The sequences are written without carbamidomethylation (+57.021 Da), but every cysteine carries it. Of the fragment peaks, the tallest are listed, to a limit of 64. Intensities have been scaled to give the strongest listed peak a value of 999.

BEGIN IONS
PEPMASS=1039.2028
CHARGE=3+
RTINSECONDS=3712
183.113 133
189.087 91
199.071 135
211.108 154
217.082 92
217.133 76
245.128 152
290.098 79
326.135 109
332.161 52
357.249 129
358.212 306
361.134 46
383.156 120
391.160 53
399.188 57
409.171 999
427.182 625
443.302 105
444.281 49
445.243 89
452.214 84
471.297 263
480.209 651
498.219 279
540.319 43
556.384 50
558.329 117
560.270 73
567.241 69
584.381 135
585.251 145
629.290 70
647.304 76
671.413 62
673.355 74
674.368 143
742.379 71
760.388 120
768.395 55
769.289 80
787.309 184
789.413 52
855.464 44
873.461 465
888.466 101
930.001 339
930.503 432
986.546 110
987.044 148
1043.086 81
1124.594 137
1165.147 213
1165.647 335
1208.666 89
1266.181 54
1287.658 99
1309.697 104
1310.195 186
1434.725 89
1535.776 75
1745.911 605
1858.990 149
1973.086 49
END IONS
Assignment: [-17.0265]-QVDTASDSPFLILPLTFYHVVDETSPLK
Certainty: confident
Modified residues: cyclisation to pyroglutamate on the N-terminus; Source protein: ATP-sensitive inward rectifier potassium channel 10 (KCNJ10, P78508); Location: 239-266; Protein's organism: Homo sapiens; Measured neutral mass: 3114.587 Da
Peak identities:
409.17	b4-H2O
480.21	b5-H2O
427.18	b4
1745.91	y15
873.46	y15^2
930.50	y16^2+i
930.00	y16^2
1165.65	y20^2+i
358.21	PFL internal
498.22	b5
471.30	PFLI internal
1165.15	y20^2
1310.20	y23^2+i
787.31	b8
211.11	b2
245.13	PF internal
1858.99	y16
987.04	y17^2+i
585.25	b6
674.37	y6
1124.59	y10
584.38	PFLIL internal
199.07	DT-H2O internal
183.11	a2
357.25	y3
986.55	y17^2
326.14	b3
1309.70	y23^2
888.47	y8
1287.66	y11
217.08	DT internal
189.09	TS internal
445.24	SPFL internal
1434.73	y12
1208.67	y21^2
1043.09	y18^2
290.10	SDS internal
217.13	PF-CO internal
1535.78	y13
567.24	b6-H2O
399.19	a4
768.40	y13^2
1266.18	y22^2
332.16	SPF internal
444.28	y4
361.13	ASDS internal

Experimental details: Organism(s): Homo sapiens. Fragmentation: HCD.